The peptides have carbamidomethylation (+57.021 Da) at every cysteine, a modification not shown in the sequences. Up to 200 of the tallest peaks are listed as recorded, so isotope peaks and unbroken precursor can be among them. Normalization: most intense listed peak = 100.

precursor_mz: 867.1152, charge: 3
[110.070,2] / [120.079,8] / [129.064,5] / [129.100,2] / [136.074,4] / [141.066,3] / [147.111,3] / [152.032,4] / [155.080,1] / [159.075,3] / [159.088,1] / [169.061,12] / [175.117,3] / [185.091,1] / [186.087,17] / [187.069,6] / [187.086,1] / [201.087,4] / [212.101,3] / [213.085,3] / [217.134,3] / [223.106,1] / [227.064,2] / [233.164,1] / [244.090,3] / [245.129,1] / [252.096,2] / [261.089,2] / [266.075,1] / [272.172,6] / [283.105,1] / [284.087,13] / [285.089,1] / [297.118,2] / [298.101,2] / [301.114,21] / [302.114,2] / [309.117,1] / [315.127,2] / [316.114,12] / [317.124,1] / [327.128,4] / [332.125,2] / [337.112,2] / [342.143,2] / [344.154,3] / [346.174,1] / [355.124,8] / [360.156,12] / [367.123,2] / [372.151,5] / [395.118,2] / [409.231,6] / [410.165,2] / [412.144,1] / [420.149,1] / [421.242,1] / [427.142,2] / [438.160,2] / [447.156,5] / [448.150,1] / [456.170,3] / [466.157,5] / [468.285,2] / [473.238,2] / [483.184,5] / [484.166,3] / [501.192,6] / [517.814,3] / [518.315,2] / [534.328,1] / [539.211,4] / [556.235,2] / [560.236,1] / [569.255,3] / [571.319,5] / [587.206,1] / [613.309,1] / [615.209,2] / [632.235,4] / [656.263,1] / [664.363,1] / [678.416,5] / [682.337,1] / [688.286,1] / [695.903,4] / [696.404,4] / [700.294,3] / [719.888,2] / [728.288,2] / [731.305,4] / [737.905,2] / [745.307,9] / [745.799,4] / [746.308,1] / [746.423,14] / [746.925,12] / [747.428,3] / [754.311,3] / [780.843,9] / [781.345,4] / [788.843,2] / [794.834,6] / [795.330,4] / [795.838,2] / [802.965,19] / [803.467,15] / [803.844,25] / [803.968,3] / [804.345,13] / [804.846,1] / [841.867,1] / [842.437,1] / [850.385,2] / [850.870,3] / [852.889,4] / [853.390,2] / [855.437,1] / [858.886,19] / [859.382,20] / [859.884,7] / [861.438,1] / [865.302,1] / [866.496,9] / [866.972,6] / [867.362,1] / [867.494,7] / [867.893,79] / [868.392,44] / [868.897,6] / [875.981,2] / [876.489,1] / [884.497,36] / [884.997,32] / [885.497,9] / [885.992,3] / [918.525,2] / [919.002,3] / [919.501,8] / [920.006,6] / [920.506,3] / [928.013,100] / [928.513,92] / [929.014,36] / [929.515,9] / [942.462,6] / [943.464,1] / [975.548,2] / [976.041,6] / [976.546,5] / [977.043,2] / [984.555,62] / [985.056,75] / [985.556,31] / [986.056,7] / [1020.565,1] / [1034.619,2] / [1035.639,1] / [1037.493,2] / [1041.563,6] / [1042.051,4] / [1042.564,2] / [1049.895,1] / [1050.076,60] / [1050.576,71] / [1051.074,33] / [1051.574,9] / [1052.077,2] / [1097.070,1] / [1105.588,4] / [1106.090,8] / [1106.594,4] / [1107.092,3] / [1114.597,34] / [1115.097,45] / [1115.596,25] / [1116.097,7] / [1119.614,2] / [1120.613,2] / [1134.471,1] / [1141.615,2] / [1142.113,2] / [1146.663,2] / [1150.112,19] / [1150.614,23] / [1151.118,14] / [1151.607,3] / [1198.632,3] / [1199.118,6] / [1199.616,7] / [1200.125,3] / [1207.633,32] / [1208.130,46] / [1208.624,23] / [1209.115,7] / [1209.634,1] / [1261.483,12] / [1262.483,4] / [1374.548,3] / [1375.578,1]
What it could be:
1. GQDAEMLSYLTNLEVKELRHPR (near certain)
Modified residues: none
Formula: C112H183N33O36S
Theoretical neutral mass: 2598.3224 Da
Protein's organism: Homo sapiens
Explained peaks:
175.117,y1
272.172,y2
409.231,y3
678.416,y5
468.285,y7++
1034.619,y8
517.814,y8++
695.903,y11++
746.423,y12++
802.965,y13++
884.497,y14++
928.013,y15++
984.555,y16++
1050.076,y17++
1114.597,y18++
1150.112,y19++
1207.633,y20++
186.087,b2
301.114,b3
372.151,b4
501.192,b5
632.235,b6
918.525,y7-NH3
737.905,y12-NH3++
875.981,y14-NH3++
919.002,y15-H2O++
919.501,y15-NH3++
975.548,y16-H2O++
976.041,y16-NH3++
1041.563,y17-NH3++
1105.588,y18-H2O++
1106.090,y18-NH3++
1198.632,y20-H2O++
1199.118,y20-NH3++
169.061,b2-NH3
283.105,b3-H2O
284.087,b3-NH3
355.124,b4-NH3
483.184,b5-H2O
484.166,b5-NH3
615.209,b6-NH3
728.288,b7-NH3
344.154,a4
861.438,precursor-NH3+++
159.075,DA-CO internal
187.069,DA internal
201.087,AE internal
244.090,QD internal
261.089,EM internal
298.101,DAE-H2O internal
315.127,QDA internal
316.114,DAE internal
332.125,AEM internal
447.156,DAEM internal
110.070,immonium H
136.074,immonium Y
285.089,b3-NH3 isotope
518.315,y8++ isotope
696.404,y11++ isotope
746.925,y12++ isotope
747.428,y12++ 2nd isotope
803.467,y13++ isotope
803.968,y13++ 2nd isotope
876.489,y14-NH3++ isotope
884.997,y14++ isotope
885.497,y14++ 2nd isotope
885.992,y14++ 3rd isotope
920.006,y15-NH3++ isotope
920.506,y15-NH3++ 2nd isotope
928.513,y15++ isotope
929.014,y15++ 2nd isotope
929.515,y15++ 3rd isotope
976.546,y16-NH3++ isotope
977.043,y16-NH3++ 2nd isotope
985.056,y16++ isotope
985.556,y16++ 2nd isotope
986.056,y16++ 3rd isotope
1050.576,y17++ isotope
1051.074,y17++ 2nd isotope
1051.574,y17++ 3rd isotope
1106.594,y18-NH3++ isotope
1107.092,y18-NH3++ 2nd isotope
1115.097,y18++ isotope
1115.596,y18++ 2nd isotope
1116.097,y18++ 3rd isotope
1150.614,y19++ isotope
1151.118,y19++ 2nd isotope
1199.616,y20-NH3++ isotope
1200.125,y20-NH3++ 2nd isotope
1208.130,y20++ isotope
1208.624,y20++ 2nd isotope

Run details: Organism(s): Homo sapiens. The peptides come from proteins digested with trypsin. The method of fragmentation was HCD.